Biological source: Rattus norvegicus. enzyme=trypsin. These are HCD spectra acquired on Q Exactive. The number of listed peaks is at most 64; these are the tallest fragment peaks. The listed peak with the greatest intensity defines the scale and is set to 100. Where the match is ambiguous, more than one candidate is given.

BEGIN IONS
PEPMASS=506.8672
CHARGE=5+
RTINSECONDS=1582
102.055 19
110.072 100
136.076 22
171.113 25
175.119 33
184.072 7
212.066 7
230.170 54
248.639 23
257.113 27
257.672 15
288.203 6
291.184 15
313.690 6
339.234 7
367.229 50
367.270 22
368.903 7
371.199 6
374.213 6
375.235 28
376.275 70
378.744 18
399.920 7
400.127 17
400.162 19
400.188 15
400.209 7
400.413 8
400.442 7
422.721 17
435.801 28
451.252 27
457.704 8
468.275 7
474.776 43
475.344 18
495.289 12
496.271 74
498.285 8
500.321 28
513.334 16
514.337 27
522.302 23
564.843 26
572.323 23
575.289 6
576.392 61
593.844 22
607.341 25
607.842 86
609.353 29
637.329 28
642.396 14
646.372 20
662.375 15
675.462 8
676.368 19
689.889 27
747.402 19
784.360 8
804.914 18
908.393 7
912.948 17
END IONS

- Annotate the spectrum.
  102.055: imm(E)
110.072: imm(H)
136.076: imm(Y)
230.170: intact tag
248.639: b2++
339.234: a1
367.229: b1
367.270: y2++
376.275: y1
435.801: y3++
468.275: a2
496.271: b2
500.321: y4++
564.843: y5++
575.289: y10+++
609.353: b3
646.372: y6++
689.889: y7++
747.402: y8++
804.914: y9++
912.948: y11++

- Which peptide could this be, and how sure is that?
  (tmt)-HELPTDDDSYEEHK(tmt)K(tmt) [99%]